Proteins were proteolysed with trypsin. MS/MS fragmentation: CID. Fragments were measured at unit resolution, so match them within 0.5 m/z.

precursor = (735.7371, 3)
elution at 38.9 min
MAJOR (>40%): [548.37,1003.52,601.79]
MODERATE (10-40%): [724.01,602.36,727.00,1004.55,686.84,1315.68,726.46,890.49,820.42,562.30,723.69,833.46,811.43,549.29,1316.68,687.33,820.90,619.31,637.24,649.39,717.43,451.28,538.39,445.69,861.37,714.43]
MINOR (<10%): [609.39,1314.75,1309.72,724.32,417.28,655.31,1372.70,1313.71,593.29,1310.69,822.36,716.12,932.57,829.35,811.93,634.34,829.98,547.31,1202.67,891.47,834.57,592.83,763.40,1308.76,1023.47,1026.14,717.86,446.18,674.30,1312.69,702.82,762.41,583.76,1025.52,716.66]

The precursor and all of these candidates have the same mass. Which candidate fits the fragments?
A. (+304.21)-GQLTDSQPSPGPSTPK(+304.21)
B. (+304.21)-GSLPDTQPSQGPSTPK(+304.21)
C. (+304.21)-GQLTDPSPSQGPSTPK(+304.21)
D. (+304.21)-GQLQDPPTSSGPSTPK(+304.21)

Candidate B: (+304.21)-GSLPDTQPSQGPSTPK(+304.21).

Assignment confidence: 99%
Peak assignments: y5(2+) = 417.28 | y6(2+) = 445.69 | y1 = 451.28 | y2 = 548.37 | y2+i = 549.29 | b3 = 562.30 | y9-H2O(2+) = 592.83 | y9(2+) = 601.79 | y3 = 649.39 | b11(2+) = 686.84 | b12-H2O(2+) = 726.46 | b14-H2O(2+) = 820.42 | y13(2+) = 822.36 | b14(2+) = 829.35 | y5 = 833.46 | y5+i = 834.57 | y6 = 890.49 | y6+i = 891.47 | b7 = 1003.52 | b7+i = 1004.55 | y9 = 1202.67 | y10-H2O = 1312.69 | y10-NH3 = 1313.71 | b10 = 1315.68 | b10+i = 1316.68 | b11 = 1372.70